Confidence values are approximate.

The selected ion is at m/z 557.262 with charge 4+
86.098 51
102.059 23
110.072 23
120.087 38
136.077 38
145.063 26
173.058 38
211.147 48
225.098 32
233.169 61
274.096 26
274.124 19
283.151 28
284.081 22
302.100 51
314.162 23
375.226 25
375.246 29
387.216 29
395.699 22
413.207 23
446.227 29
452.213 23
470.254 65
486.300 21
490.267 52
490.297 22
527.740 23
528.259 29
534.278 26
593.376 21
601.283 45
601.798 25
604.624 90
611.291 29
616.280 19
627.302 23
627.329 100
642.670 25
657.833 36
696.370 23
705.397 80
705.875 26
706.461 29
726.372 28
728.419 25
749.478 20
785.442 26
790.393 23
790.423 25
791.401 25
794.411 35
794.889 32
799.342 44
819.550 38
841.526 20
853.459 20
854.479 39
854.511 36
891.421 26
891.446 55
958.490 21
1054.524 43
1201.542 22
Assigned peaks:
490.267,y4
627.329,y5
314.162,y5^2
790.393,y6
395.699,y6^2
891.421,y7
446.227,y7^2
1054.524,y8
601.283,y9^2
657.833,y10^2
604.624,y14^3
173.058,b2
302.100,b3
705.875,y11-NH3^2
145.063,a2
534.278,int(C[Carbamidomethyl]LLF)
86.098,imm. L/I
110.072,imm. H
136.077,imm. Y
Match: DGEISHC[Carbamidomethyl]LLFYTYHDVTR
Estimated confidence: almost certain, 99%
Close rivals: none close
Modifications: carbamidomethylation on C7; Monoisotopic mass: 2225.0212 Da; Matched intensity: 36%; From protein: RecQ-like DNA helicase BLM (BLM, P54132); Residues the ladder does not order: D1-G2, S5-L8, D15-R18

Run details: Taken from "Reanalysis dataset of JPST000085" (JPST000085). Taxon: Homo sapiens. The sample: strain: 585A1 induced pluripotent stem cell line; material: cells. The proteins underwent trypsin digestion. Instrument used: TripleTOF 5600.